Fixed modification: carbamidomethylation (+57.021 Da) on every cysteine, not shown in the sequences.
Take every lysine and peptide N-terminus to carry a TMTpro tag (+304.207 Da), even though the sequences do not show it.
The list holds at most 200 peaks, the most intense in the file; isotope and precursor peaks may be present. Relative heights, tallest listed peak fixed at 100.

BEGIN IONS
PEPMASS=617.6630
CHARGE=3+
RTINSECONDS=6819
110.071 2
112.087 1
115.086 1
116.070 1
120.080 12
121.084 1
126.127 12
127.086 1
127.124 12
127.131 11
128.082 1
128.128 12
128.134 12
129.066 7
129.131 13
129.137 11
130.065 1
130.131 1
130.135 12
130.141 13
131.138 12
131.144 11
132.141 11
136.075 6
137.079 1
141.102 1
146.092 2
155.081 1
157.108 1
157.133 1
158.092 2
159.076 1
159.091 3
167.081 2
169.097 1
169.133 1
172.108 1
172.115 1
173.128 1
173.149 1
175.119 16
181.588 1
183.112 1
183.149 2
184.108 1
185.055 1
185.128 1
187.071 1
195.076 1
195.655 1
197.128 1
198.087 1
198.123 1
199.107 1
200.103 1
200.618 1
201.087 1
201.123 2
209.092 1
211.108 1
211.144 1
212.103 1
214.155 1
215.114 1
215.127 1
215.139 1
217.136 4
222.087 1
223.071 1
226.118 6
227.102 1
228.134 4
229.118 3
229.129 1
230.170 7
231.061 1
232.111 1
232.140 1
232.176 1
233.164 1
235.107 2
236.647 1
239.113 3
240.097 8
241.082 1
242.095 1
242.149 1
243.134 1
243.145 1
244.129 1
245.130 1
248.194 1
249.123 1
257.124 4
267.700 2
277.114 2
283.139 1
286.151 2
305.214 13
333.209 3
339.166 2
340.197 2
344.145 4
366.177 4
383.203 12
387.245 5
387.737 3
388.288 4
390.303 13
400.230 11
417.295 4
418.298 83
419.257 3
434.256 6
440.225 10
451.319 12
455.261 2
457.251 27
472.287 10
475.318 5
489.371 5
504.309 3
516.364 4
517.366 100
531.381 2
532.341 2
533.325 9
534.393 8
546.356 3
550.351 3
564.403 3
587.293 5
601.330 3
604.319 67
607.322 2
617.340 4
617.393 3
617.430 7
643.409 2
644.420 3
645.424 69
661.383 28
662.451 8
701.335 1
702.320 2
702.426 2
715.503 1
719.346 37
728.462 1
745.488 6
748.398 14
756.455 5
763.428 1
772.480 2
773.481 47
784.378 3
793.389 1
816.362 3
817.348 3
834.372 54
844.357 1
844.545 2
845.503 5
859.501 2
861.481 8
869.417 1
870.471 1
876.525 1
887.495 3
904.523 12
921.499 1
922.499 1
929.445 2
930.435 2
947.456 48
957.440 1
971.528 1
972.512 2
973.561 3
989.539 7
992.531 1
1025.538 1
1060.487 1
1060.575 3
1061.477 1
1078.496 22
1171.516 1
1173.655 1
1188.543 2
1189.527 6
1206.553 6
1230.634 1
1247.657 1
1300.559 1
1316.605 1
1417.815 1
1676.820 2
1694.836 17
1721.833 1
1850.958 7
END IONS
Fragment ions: 517.366: b2, 418.298: b1, 645.424: b3, 604.319: y5, 834.372: y7, 947.456: y8, 773.481: b4, 719.346: y6, 457.251: y4, 1078.496: y9, 175.119: y1, 390.303: a1, 129.131: reporter, 130.141: reporter, 305.214: cleaved tag, 128.128: reporter, 130.135: reporter, 383.203: y3-NH3, 904.523: b5, 131.138: reporter, 127.124: reporter, 126.127: reporter, 128.134: reporter, 120.080: Imm-F, 132.141: reporter, 129.137: reporter, 131.144: reporter, 400.230: y3, 127.131: reporter, 440.225: y4-NH3, 1189.527: y10-NH3, 745.488: a4, 1206.553: y10, 226.118: PQ internal, 489.371: a2, 587.293: y5-NH3, 756.455: b4-NH3, 228.134: VQ internal, 257.124: QQ internal, 217.136: ML-CO internal, 344.145: LDD internal, 887.495: b5-NH3, 817.348: y7-NH3, 816.362: y7-H2O, 229.118: LD internal, 702.320: y6-NH3, 286.151: y2-NH3, 158.092: y1-NH3, 1188.543: y10-H2O, 929.445: y8-H2O, 201.123: LD-CO internal, 930.435: y8-NH3, 876.525: a5, 1060.487: y9-H2O, 155.081: GP internal, 1247.657: b8, 701.335: y6-H2O, 283.139: GPQ internal, 245.130: ML internal, 127.086: GP-CO internal, 231.061: DD internal, 112.087: Imm-R-NH3, 1061.477: y9-NH3, 1316.605: y11-H2O, 121.084: Imm-F iso1, 157.108: y1-H2O, 200.618: y3++, 198.123: PQ-CO internal, 1230.634: b8-NH3, 229.129: y4++, 130.131: reporter
Interpretation: LVQQMLDDFGPQR
How sure: almost certain, 99%
Mods: only the fixed ones; Formula: C75[13C]7H132N20[15N]2O24S; Matched intensity: 72%; Bond coverage: 11 of 12; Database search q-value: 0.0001; From protein: Uroporphyrinogen decarboxylase (Urod, P70697); Taxon: Mus musculus; Order not shown by the fragments: P11-Q12

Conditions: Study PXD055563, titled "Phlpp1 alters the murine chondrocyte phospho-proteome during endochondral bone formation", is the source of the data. Sample: Mus musculus. The proteins had been digested by trypsin. The mass spectrometer was Orbitrap Fusion Lumos.